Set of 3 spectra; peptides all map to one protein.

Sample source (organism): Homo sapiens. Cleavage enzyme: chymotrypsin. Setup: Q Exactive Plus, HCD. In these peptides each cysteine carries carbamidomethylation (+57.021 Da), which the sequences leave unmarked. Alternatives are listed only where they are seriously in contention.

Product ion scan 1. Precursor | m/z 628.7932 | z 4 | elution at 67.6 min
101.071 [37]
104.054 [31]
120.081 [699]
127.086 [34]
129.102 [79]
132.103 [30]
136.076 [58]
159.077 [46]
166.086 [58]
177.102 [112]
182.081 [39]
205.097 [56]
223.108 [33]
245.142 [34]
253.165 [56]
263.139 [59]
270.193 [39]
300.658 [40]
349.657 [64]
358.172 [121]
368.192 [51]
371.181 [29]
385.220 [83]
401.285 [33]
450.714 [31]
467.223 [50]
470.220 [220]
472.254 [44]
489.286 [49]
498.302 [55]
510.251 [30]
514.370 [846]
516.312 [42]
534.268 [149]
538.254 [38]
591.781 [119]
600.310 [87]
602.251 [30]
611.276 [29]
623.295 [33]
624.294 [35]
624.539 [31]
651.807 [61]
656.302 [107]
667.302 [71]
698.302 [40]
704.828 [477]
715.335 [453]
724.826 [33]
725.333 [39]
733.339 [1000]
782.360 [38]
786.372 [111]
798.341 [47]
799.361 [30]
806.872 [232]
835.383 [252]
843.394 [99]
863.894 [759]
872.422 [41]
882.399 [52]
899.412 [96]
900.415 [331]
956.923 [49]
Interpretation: LRDSQDAGGFGPEDRLMAEREY [confident]
Fragment annotation: 733.34 is y12²⁺, 863.89 is y15²⁺, 120.08 is imm(F), 704.83 is y11²⁺, 715.34 is b6, 900.42 is b9, 835.38 is y14²⁺, 806.87 is y13²⁺, 470.22 is y11³⁺, 534.27 is y8²⁺, 358.17 is b6²⁺, 591.78 is y9²⁺, 177.10 is int GF-CO, 786.37 is b7, 656.30 is y10²⁺, 843.39 is b8, 899.41 is y16²⁺, 600.31 is b5, 385.22 is b3, 667.30 is y5, 349.66 is b6-NH3²⁺, 136.08 is imm(Y), 205.10 is int GF, 253.17 is b2-NH3, 882.40 is b9-H2O, 368.19 is b3-NH3, 467.22 is y3, 956.92 is y17²⁺, 798.34 is y6, 472.25 is b4, 872.42 is a9, 300.66 is b5²⁺, 698.30 is b6-NH3, 182.08 is y1, 725.33 is y12-NH3²⁺ isotope, 270.19 is b2, 538.25 is y13³⁺, 101.07 is imm(Q), 624.29 is precursor-H2O⁴⁺, 127.09 is b2-NH3²⁺, 724.83 is y12-NH3²⁺, 104.05 is imm(M), 624.54 is precursor-NH3⁴⁺, 450.71 is b9²⁺

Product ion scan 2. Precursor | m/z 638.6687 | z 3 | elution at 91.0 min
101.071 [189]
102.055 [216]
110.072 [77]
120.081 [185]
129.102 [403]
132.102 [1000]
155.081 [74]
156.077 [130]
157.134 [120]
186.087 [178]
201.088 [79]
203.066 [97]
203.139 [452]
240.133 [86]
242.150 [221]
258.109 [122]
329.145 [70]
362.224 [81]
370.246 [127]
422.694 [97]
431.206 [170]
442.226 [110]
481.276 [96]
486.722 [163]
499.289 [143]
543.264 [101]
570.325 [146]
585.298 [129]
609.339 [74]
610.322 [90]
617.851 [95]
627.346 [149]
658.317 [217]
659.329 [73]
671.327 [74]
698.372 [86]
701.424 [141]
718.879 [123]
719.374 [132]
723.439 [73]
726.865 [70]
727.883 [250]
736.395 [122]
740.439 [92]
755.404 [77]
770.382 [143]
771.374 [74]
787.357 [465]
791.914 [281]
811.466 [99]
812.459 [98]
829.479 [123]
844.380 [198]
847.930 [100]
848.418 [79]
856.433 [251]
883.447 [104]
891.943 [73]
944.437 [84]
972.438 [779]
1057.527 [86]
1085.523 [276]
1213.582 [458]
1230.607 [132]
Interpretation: SDVREAEGQLQKLQEAL [confident]
Fragment annotation: 132.10 is y1, 972.44 is b9, 787.36 is b7, 1213.58 is b11, 203.14 is y2, 791.91 is b14²⁺, 1085.52 is b10, 856.43 is b15²⁺, 727.88 is b13²⁺, 242.15 is int QL, 658.32 is b6, 102.06 is imm(E), 844.38 is b8, 101.07 is imm(Q), 186.09 is int GQ, 486.72 is b9²⁺, 499.29 is int KLQE, 701.42 is y6, 719.37 is b13-NH3²⁺, 370.25 is int LQK, 718.88 is b13-H2O²⁺, 829.48 is y7, 258.11 is int QE, 442.23 is y4-H2O, 883.45 is b16-NH3²⁺, 543.26 is b10²⁺, 811.47 is y7-H2O, 812.46 is y7-NH3, 422.69 is b8²⁺, 203.07 is b2, 1057.53 is a10, 201.09 is int EA, 329.15 is int QEA

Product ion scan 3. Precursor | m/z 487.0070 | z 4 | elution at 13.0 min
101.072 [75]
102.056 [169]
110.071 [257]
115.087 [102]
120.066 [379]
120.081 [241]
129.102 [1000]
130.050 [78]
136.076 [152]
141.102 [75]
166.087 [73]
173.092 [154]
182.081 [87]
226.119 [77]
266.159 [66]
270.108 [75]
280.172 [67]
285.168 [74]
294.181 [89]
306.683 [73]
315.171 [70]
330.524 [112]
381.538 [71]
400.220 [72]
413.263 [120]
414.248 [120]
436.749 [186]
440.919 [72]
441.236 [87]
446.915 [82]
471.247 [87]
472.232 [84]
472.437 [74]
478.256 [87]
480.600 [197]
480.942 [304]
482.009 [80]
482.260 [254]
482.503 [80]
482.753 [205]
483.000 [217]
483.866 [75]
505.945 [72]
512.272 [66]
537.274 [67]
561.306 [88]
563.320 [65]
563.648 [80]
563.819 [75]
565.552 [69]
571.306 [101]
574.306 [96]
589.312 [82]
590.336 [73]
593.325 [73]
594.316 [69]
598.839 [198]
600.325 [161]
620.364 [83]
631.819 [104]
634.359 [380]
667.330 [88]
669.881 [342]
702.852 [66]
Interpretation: RQKQAADAEMEKHKKF [confident]
Fragment annotation: 110.07 is imm(H), 120.08 is imm(F), 483.00 is precursor-NH3⁴⁺ isotope, 482.75 is precursor-NH3⁴⁺, 102.06 is imm(E), 413.26 is b3, 631.82 is y10²⁺, 574.31 is y9²⁺, 294.18 is y2, 667.33 is y11²⁺, 482.50 is precursor-H2O⁴⁺, 101.07 is imm(Q), 285.17 is b2, 306.68 is b5²⁺, 166.09 is y1, 280.17 is y4²⁺, 702.85 is y12²⁺

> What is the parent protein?
Plectin (PLEC, Q15149).